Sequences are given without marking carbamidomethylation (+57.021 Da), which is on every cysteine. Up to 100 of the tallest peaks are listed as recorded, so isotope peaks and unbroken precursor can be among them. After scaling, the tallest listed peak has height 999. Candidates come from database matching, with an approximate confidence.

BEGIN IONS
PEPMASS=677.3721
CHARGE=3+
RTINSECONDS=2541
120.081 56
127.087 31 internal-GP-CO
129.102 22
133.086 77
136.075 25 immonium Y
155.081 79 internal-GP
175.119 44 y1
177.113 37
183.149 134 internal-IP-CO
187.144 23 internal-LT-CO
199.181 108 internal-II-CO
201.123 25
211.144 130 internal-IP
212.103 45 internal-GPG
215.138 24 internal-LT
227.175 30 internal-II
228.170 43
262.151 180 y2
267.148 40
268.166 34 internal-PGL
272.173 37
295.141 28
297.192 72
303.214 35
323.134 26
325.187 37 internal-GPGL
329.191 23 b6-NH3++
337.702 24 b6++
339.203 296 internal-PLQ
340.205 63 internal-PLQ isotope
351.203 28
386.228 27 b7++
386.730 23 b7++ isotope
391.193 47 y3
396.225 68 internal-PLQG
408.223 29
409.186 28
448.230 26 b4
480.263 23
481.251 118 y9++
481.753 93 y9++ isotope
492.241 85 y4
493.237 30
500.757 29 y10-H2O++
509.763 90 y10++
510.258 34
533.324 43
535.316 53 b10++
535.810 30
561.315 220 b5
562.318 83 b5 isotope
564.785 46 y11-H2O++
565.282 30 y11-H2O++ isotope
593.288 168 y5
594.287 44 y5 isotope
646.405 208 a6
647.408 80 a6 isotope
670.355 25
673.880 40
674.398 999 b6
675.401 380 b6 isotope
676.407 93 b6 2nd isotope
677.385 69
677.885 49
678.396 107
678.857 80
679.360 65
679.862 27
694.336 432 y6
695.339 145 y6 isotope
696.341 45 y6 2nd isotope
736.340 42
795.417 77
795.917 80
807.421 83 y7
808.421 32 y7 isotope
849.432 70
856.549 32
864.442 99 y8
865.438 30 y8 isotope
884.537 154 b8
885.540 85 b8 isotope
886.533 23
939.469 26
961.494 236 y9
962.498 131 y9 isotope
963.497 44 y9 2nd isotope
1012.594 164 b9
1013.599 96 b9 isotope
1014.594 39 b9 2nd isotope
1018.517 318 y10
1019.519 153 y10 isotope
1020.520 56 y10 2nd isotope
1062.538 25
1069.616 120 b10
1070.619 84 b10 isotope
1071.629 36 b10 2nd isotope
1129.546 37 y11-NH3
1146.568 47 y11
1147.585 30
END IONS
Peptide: RAGYIIPLQGPGLTTTESR (0.99)
Modified residues: none | Mass error: -0.6 ppm | Share of listed intensity explained: 81% | Bond coverage: 15 of 18 | Protein: Lysosomal alpha-glucosidase (GAA, P10253) | Protein's organism: Homo sapiens | Observed mass: 2029.094 Da

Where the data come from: The material is from Homo sapiens. Fragmentation used: HCD.